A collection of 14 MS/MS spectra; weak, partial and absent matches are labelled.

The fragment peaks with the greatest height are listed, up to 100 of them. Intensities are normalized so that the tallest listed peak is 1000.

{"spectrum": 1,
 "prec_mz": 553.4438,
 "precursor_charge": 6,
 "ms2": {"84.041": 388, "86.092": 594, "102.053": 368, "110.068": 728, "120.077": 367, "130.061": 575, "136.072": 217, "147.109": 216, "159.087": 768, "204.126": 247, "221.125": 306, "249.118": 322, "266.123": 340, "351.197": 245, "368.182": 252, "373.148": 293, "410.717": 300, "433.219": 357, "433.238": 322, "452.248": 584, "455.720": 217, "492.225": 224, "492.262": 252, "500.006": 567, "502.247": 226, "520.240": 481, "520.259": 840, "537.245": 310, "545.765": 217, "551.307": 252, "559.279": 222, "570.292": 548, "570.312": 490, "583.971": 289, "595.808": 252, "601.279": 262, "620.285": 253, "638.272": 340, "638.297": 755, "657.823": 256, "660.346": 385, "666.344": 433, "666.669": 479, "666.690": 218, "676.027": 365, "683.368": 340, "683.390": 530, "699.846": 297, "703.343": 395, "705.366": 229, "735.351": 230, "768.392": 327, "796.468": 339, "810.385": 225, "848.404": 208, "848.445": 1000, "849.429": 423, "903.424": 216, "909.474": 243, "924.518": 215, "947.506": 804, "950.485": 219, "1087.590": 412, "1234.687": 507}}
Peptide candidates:
1. VDHQTGPIVWGEPGTNGQHAFYQLIHQGTK (highly likely)
Monoisotopic mass: 3314.6221 Da | Precursor error: -0.9 ppm | Cleavages seen: 14 of 29 | Source protein: Glucose-6-phosphate isomerase (GPI, P06744) | Protein positions: 371-400 | Order taken from the database: V1-G6, W10-G11, G14-A20, Q27-K30
Peak assignments:
y4 433.238
y5 570.312
y6 683.390
y7 796.468
y8 924.518
y9 1087.590
y10 1234.687
y17++ 950.485
y18+++ 666.344
b6 638.297
b7 735.351
b7++ 368.182
b8 848.445
b9 947.506
b11++ 595.808
b6-H2O 620.285
b13-H2O++ 699.846

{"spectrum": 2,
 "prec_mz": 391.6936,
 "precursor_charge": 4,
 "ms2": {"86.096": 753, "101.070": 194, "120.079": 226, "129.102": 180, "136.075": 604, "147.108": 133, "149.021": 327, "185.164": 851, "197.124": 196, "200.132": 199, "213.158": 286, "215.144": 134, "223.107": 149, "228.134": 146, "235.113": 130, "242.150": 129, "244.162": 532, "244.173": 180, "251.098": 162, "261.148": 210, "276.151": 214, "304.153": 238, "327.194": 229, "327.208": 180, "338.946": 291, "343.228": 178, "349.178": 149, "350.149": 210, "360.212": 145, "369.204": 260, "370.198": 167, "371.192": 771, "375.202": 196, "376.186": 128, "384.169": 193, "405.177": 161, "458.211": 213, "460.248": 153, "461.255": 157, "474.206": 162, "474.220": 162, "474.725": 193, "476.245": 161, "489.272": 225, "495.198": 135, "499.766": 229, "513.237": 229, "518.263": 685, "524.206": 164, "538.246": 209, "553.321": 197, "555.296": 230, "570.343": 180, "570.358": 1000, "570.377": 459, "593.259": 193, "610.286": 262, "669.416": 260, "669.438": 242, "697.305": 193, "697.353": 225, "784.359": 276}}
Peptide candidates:
1. IEQFVYSSPHDNK (highly likely)
Monoisotopic mass: 1562.7365 Da | Precursor error: +5.6 ppm | Cleavages seen: 7 of 12 | Source protein: Serine--tRNA ligase, cytoplasmic (SARS1, P49591) | Protein positions: 324-336 | Order taken from the database: I1-Q3, D11-K13
Peak assignments:
y3 376.186
y4 513.237
y5 610.286
y7 784.359
y8++ 474.220
b3 371.192
b4 518.263
y1-H2O 129.102
y5-NH3 593.259
y7-NH3++ 384.169
internal PHD 350.149
internal QFV 375.202
internal EQF 405.177
L/I immonium 86.096
Q immonium 101.070
F immonium 120.079
Y immonium 136.075
y8++ iso1 474.725

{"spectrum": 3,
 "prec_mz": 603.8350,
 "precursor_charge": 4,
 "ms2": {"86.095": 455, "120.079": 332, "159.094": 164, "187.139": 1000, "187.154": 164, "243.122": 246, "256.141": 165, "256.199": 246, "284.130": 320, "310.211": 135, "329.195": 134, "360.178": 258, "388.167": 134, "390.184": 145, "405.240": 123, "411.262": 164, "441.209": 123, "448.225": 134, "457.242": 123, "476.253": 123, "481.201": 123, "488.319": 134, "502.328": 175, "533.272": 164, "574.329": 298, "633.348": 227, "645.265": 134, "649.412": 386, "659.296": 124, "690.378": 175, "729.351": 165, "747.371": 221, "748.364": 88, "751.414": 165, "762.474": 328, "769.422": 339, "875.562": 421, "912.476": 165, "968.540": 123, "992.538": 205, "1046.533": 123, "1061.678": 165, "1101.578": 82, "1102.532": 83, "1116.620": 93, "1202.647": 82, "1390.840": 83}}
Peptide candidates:
1. TIITYPWFQNSSVILFLNKK (highly likely)
Monoisotopic mass: 2411.3253 Da | Precursor error: -6.0 ppm | Cleavages seen: 7 of 19 | Order taken from the database: T1-T4, Y5-W7, F8-S11, S12-V13, L17-K20
Peak assignments:
y4 502.328
y5 649.412
y6 762.474
y7 875.562
y9 1061.678
y13++ 769.422
y16++ 992.538
b3-H2O 310.211
b4-H2O 411.262
b5-H2O 574.329
a2 187.139
L/I immonium 86.095
F immonium 120.079
W immonium 159.094

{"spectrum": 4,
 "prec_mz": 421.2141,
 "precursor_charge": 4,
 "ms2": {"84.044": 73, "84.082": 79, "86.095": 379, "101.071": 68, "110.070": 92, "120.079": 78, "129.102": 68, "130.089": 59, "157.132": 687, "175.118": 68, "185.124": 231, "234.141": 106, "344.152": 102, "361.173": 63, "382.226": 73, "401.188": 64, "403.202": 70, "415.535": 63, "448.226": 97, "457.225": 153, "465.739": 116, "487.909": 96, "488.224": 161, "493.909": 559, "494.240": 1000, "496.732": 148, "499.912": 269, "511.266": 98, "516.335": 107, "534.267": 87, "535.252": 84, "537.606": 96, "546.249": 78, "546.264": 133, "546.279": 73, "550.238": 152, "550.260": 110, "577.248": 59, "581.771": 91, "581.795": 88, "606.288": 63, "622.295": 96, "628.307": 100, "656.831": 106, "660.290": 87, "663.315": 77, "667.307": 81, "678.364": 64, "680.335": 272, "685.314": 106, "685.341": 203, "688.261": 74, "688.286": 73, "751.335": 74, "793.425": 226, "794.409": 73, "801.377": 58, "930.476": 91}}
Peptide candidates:
1. AIQGGTSHHLGQNFSK (almost certain)
Monoisotopic mass: 1680.8332 Da | Precursor error: -3.5 ppm | Cleavages seen: 10 of 15 | Source protein: Bifunctional glutamate/proline--tRNA ligase (EPRS1, P07814) | Protein positions: 1235-1250 | Order taken from the database: T6-S7, G11-F14, S15-K16
Peak assignments:
y2 234.141
y6 680.335
y7 793.425
y8 930.476
y8++ 465.739
y9++ 534.267
y11++ 628.307
y12++ 656.831
y13++ 685.341
y13+++ 457.225
y14+++ 499.912
y15+++ 537.606
y1-H2O 129.102
y5-NH3 606.288
y6-NH3 663.315
a2 157.132
Q-NH3 immonium 84.044
K-NH3 immonium 84.082
L/I immonium 86.095
Q immonium 101.071
H immonium 110.070
F immonium 120.079

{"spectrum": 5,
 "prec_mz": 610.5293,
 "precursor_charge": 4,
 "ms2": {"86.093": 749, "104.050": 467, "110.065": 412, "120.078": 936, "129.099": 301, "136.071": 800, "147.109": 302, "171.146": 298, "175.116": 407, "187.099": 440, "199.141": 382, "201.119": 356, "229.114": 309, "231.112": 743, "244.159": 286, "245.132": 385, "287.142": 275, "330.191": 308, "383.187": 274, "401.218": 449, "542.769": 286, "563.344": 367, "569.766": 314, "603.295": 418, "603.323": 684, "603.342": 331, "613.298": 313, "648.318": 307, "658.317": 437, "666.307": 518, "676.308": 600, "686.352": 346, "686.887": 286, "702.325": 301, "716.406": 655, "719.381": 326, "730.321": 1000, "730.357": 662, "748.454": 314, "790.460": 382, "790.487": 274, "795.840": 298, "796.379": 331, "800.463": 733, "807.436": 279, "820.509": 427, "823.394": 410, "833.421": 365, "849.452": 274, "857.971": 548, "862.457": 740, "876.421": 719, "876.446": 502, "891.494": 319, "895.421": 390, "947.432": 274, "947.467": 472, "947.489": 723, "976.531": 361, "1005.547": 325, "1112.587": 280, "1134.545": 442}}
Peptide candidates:
1. VVMALGDYMGASC(cam)HAC(cam)IGGTNVR (almost certain)
Monoisotopic mass: 2438.0963 Da | Precursor error: -3.4 ppm | Cleavages seen: 13 of 22 | Source protein: Eukaryotic initiation factor 4A-I (EIF4A1, P60842) | Protein positions: 119-141 | Order taken from the database: L5-D7, G10-A11, S12-C13, G18-V22
Peak assignments:
y1 175.116
y6 603.323
y7 716.406
y8 876.446
y9 947.467
y10++ 542.769
y12++ 666.307
y14++ 730.321
y15++ 795.840
b2 199.141
b3 330.191
b4 401.218
b7 686.352
a2 171.146

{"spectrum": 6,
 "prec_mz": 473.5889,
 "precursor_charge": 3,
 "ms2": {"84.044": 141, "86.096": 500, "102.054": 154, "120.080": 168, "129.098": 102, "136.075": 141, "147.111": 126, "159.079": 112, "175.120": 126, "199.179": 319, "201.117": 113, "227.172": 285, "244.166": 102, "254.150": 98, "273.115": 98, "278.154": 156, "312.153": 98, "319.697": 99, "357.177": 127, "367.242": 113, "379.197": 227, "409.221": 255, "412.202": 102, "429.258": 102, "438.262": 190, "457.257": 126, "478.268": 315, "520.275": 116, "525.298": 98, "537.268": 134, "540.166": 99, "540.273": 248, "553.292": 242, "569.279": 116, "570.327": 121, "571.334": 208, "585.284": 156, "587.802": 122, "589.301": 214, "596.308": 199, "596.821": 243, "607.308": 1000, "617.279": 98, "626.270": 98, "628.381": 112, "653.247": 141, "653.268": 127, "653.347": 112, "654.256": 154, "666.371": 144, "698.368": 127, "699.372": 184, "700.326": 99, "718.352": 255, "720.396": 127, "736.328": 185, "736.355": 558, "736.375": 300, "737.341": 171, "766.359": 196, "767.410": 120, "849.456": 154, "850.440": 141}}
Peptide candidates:
1. LLASANLEEVTMK (almost certain)
Monoisotopic mass: 1417.7487 Da | Precursor error: -2.7 ppm | Cleavages seen: 9 of 12 | Source protein: Protein DEK (DEK, P35659) | Protein positions: 332-344 | Order taken from the database: A3-N6
Peak assignments:
y1 147.111
y2 278.154
y3 379.197
y4 478.268
y5 607.308
y6 736.355
y12++ 653.347
b2 227.172
b6 570.327
y5-H2O 589.301
y6-H2O 718.352
y11-H2O++ 587.802
b6-NH3 553.292
b7-NH3 666.371
a2 199.179
internal NLE 357.177
E-H2O immonium 84.044
L/I immonium 86.096
E immonium 102.054

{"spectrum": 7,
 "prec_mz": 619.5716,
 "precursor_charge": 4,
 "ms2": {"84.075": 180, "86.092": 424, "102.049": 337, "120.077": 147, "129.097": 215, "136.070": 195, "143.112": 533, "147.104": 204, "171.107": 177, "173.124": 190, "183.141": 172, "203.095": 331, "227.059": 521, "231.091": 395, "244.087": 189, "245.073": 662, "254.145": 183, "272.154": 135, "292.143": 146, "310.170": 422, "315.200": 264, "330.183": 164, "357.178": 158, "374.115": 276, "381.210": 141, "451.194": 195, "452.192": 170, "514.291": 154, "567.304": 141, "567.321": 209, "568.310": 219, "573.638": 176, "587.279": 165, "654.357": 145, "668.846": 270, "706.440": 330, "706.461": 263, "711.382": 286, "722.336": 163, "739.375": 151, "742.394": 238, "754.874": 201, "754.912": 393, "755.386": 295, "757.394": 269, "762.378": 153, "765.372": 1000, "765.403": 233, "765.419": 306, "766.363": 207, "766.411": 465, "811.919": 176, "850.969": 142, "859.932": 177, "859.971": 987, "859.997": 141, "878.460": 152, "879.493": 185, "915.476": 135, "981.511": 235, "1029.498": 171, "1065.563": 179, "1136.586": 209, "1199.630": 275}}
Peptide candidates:
1. AVTELNEPLSNEDRNLLSVAYK (highly likely)
Monoisotopic mass: 2474.2653 Da | Precursor error: -3.2 ppm | Cleavages seen: 8 of 21 | Source protein: 14-3-3 protein eta (YWHAH, Q04917) | Protein positions: 29-50 | Order taken from the database: A1-L5, N6-E7, P8-L9, E12-L17, S18-V19, Y21-K22
Peak assignments:
y2 310.170
y3 381.210
y5 567.321
y11++ 654.357
y12++ 711.382
y13++ 754.874
y15++ 859.971
y15+++ 573.638
y17++ 981.511
b5 514.291
b7 757.394
y15-H2O++ 850.969
y16-H2O++ 915.476
b7-H2O 739.375

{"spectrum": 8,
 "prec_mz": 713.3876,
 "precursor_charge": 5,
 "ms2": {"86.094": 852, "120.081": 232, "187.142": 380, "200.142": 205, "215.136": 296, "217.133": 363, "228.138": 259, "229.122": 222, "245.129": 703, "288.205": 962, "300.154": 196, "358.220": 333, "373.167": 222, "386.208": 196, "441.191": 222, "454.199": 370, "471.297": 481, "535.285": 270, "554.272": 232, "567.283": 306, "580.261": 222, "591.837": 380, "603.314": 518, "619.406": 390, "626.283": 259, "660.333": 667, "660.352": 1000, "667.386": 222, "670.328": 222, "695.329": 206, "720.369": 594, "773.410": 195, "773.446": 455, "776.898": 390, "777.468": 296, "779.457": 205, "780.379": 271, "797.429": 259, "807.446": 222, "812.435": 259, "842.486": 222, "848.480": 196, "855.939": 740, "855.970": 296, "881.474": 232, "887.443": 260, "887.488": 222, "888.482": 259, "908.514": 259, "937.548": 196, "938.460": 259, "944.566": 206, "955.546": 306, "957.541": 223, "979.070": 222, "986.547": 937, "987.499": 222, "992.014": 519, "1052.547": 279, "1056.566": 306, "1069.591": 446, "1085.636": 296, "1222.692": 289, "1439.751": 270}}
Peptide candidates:
1. LTPFIIQENLNLALNSASAIGC(cam)HVVNIGAEDLR (highly likely)
Monoisotopic mass: 3561.8614 Da | Precursor error: +11.3 ppm | Cleavages seen: 11 of 32 | Source protein: Plastin-3 (PLS3, P13797) | Protein positions: 188-220 | Order taken from the database: L1-T2, P3-I6, Q7-N9, L10-A17, S18-A19, G21-V25, A29-D31, L32-R33
Peak assignments:
y2 288.205
y5 603.314
y6 660.333
y7 773.410
y8 887.443
y13++ 720.369
y14++ 776.898
y16++ 855.939
y27++ 1439.751
b2 215.136
b9 1056.566
y3-NH3 386.208
a2 187.142
internal PFII 471.297
L/I immonium 86.094
F immonium 120.081

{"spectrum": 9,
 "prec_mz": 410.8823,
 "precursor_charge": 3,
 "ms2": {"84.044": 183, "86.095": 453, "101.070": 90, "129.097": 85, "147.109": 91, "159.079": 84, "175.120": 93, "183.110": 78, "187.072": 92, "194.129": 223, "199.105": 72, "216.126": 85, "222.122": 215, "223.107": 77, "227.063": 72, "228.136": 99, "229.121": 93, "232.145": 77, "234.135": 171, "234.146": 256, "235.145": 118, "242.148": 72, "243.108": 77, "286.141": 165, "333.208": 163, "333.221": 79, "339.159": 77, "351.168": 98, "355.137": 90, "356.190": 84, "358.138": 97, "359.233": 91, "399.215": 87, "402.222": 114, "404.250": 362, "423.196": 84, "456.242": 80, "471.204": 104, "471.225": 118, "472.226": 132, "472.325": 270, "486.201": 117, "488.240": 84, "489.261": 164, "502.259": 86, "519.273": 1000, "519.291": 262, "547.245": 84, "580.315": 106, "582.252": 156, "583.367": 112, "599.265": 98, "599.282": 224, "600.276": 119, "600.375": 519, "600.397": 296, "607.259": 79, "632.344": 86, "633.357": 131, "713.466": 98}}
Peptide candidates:
1. LNQDQLDAVSK (almost certain)
Monoisotopic mass: 1229.6252 Da | Precursor error: -0.1 ppm | Cleavages seen: 8 of 10 | Source protein: Caprin-1 (CAPRIN1, Q14444) | Protein positions: 88-98 | Order taken from the database: L1-N2, S10-K11
Peak assignments:
y2 234.146
y3 333.208
y4 404.250
y5 519.273
y9++ 502.259
b2 228.136
b3 356.190
b4 471.225
b5 599.282
b5-NH3 582.252
internal DAV 286.141
internal NQD 358.138
Q-NH3 immonium 84.044
L/I immonium 86.095
Q immonium 101.070

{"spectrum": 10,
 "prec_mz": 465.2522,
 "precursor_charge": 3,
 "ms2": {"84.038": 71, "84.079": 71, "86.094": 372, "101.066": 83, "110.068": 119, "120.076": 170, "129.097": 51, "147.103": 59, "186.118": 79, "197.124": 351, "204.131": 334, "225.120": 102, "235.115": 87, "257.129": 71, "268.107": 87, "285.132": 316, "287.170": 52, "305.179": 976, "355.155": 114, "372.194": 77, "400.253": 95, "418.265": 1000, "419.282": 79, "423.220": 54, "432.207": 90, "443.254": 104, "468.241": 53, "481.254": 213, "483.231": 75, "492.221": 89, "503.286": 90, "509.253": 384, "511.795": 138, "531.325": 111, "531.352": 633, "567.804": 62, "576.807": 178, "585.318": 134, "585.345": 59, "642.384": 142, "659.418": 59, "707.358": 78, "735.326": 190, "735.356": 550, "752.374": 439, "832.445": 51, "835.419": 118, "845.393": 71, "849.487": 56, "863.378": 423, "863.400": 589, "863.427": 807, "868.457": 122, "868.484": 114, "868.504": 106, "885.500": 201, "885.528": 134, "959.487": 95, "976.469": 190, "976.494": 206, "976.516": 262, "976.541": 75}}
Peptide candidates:
1. (pyro)-QLFHPEQLITGK (more likely than not)
2. (pyro)-QIFHPEQLITGK (less likely)
The I/L forms fit the peaks equally well.
Peak assignments for the leading candidate:
y2 204.131
y3 305.179
y4 418.265
y5 531.352
y6 659.418
y8 885.500
y8++ 443.254
y9++ 511.795
y10++ 585.318
b2 225.120
b3 372.194
b4 509.253
b6 735.356
b7 863.400
b7++ 432.207
b8 976.494
y3-H2O 287.170
y4-H2O 400.253
y6-NH3 642.384
y8-NH3 868.484
y10-NH3++ 576.807
b4-NH3 492.221
b7-H2O 845.393
a4 481.254
L/I immonium 86.094

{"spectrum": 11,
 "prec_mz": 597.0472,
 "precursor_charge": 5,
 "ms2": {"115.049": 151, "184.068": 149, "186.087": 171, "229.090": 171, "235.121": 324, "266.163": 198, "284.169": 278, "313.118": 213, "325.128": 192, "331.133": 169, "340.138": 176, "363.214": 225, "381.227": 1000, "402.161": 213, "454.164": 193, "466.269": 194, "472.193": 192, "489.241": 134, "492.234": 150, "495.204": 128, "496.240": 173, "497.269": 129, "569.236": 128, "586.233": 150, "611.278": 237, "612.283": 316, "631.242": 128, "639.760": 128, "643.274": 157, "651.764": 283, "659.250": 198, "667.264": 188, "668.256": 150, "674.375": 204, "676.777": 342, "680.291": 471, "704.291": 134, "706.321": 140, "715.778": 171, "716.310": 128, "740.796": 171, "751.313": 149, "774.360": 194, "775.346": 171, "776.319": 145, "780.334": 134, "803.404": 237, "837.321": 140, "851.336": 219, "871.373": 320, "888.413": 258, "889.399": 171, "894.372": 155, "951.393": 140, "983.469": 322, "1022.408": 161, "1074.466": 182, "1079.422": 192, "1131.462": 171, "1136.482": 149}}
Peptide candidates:
1. TDNAGDQHGGGGGGGGGAGAAGGGGGGENYDDPHK (highly likely)
Monoisotopic mass: 2980.1953 Da | Precursor error: +1.5 ppm | Cleavages seen: 11 of 34 | Source protein: Heterogeneous nuclear ribonucleoprotein L (HNRNPL, P14866) | Protein positions: 63-97 | Order taken from the database: T1-A4, G5-G17, A18-G19, G27-Y30, H34-K35
Peak assignments:
y2 284.169
y3 381.227
y5 611.278
y9 1074.466
y10 1131.462
y13++ 651.764
y14++ 680.291
y16++ 751.313
b4 402.161
b17++ 676.777
b19++ 740.796
b20++ 776.319
y2-H2O 266.163
y3-H2O 363.214
y7-NH3 871.373
y11-NH3++ 586.233
b3-H2O 313.118
b17-NH3++ 668.256
internal GGA 186.087

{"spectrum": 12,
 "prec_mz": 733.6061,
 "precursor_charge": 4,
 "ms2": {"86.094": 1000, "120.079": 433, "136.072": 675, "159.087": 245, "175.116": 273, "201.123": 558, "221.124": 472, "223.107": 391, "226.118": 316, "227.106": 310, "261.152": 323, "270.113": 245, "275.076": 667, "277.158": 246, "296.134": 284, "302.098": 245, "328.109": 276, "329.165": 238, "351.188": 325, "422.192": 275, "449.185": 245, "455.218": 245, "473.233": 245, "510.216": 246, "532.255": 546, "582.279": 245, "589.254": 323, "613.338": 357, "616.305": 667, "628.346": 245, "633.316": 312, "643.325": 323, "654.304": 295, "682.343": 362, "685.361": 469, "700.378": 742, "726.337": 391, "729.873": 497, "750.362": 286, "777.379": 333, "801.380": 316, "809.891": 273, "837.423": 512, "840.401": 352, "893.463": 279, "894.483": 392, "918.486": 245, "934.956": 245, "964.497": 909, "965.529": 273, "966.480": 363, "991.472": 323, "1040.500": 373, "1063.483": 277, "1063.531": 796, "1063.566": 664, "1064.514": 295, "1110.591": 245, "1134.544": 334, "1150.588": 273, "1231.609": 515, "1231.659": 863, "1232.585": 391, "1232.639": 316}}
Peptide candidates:
1. EVGATIESYISYC(cam)GGLPAPEHSNNPLR (highly likely)
Monoisotopic mass: 2930.3869 Da | Precursor error: +2.9 ppm | Cleavages seen: 12 of 26 | Source protein: Alpha-aminoadipic semialdehyde synthase, mitochondrial (AASS, Q9UDR5) | Protein positions: 621-647 | Order taken from the database: E1-Y9, S11-Y12, G14-L16, N23-L26
Peak assignments:
y1 175.116
y5 613.338
y6 700.378
y7 837.423
y8 966.480
y9++ 532.255
y10 1134.544
y11 1231.609
y11++ 616.305
y14++ 729.873
y15++ 809.891
y17++ 934.956
y18++ 991.472
b10 1063.531
y15-NH3++ 801.380
y19-NH3++ 1064.514
b7-H2O 682.343
a2 201.123
L/I immonium 86.094
Y immonium 136.072

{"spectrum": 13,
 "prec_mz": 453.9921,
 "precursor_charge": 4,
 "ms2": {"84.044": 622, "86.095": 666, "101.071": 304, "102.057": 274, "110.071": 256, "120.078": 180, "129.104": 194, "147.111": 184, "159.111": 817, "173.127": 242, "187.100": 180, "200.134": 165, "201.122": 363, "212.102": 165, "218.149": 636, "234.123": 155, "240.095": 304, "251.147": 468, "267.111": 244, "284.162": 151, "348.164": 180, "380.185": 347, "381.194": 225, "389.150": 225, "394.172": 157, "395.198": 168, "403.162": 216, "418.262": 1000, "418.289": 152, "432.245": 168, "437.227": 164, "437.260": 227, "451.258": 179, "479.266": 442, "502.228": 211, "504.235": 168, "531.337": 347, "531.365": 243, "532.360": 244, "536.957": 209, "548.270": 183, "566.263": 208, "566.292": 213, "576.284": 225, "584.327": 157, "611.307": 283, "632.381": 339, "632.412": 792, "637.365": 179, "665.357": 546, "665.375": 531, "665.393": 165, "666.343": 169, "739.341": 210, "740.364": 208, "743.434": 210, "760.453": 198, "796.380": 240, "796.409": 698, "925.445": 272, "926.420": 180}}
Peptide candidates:
1. SVLHEVMEQQTLSIAK (almost certain)
Monoisotopic mass: 1811.9451 Da | Precursor error: -3.2 ppm | Cleavages seen: 8 of 15 | Source protein: DNA replication licensing factor MCM4 (MCM4, P33991) | Protein positions: 585-600 | Order taken from the database: S1-E5, Q10-L12, S13-I14
Peak assignments:
y1 147.111
y2 218.149
y4 418.262
y7 760.453
b5 566.292
b6 665.357
b7 796.409
b8 925.445
y1-H2O 129.104
y2-NH3 201.122
y7-NH3 743.434
a2 159.111
a6 637.365
internal MEQ 389.150
E-H2O immonium 84.044
L/I immonium 86.095
Q immonium 101.071
H immonium 110.071

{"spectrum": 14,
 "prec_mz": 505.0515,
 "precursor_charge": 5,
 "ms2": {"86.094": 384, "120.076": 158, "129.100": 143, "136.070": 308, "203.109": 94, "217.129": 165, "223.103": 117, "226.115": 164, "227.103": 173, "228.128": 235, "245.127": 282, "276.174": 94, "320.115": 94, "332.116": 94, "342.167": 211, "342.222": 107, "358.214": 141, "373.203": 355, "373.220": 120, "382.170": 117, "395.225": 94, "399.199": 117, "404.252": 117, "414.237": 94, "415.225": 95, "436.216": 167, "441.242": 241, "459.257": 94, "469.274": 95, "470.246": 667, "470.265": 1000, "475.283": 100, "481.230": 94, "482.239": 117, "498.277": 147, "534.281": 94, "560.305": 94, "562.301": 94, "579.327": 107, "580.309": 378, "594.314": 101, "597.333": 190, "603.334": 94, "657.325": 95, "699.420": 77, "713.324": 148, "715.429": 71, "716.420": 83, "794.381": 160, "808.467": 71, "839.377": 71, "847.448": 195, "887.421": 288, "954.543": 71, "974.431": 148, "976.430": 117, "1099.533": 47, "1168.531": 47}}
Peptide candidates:
1. GNVQVVIPFLTESYSSSQDPPEK (highly likely)
Monoisotopic mass: 2520.2384 Da | Precursor error: -6.8 ppm | Cleavages seen: 8 of 22 | Source protein: Ubiquitin-like modifier-activating enzyme 1 (UBA1, P22314) | Protein positions: 605-627 | Order taken from the database: G1-Q4, I7-F9, L10-Y14, S16-D19, P21-K23
Peak assignments:
y3 373.203
y4 470.265
y8 887.421
y9 974.431
b4 399.199
b5 498.277
b6 597.333
b9 954.543
b4-NH3 382.170
b6-H2O 579.327
b6-NH3 580.309
internal IPF 358.214
L/I immonium 86.094

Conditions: Sample organism: Homo sapiens. Deep proteome profiling of a human induced pluripotent stem cell line by single-shot LC-MS/MS on a two-meter monolithic silica C18 capillary column without prefractionation. there are no experimental groups. enzyme=trypsin. Instrument used: TripleTOF 5600.